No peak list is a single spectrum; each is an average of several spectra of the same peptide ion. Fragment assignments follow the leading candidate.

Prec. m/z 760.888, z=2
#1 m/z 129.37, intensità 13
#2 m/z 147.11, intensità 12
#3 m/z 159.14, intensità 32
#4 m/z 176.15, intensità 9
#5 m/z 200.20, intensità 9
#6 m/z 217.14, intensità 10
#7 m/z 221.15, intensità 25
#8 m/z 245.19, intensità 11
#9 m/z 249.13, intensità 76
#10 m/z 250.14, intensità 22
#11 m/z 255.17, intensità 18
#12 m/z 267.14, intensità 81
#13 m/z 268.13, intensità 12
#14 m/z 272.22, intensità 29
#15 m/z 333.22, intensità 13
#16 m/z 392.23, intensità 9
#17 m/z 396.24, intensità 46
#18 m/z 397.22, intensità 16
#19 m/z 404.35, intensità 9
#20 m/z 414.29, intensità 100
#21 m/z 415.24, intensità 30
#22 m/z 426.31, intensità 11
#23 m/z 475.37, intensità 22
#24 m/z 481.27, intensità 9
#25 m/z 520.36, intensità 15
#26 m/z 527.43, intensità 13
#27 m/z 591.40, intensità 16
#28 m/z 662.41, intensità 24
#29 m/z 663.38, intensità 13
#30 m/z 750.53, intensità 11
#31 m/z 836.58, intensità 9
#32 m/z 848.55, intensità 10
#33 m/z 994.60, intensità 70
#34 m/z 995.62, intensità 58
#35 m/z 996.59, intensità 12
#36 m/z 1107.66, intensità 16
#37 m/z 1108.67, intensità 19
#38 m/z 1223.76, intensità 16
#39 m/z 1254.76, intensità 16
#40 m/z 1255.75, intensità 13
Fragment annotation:
* 147.11 = y1 +K
* 333.22 = y2 +W
* 404.35 = y3 +A
* 475.37 = y4 +A
* 750.53 = y6 +FQ
* 994.60 = y8 +PF
* 1107.66 = y9 +L
* 1254.76 = y10 +F
* 267.14 = b2 +EH
* 414.29 = b3 +F
* 527.43 = b4 +L
* 249.13 = b2-H2O
* 396.24 = b3-H2O
* 159.14 = W immonium
* 397.22 = b3-H2O isotope
* 415.24 = b3 isotope
* 1255.75 = y10 isotope
Best hit: EHFLPFFQAAWK
Estimated probability: 99%
Mods: none; Elemental formula: C77H101N17O16; Calculated mass: 1519.7612 Da

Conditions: Organism of origin: Zea mays. Fragmentation was done with HCD. Fragment m/z values are accurate only to about 0.5.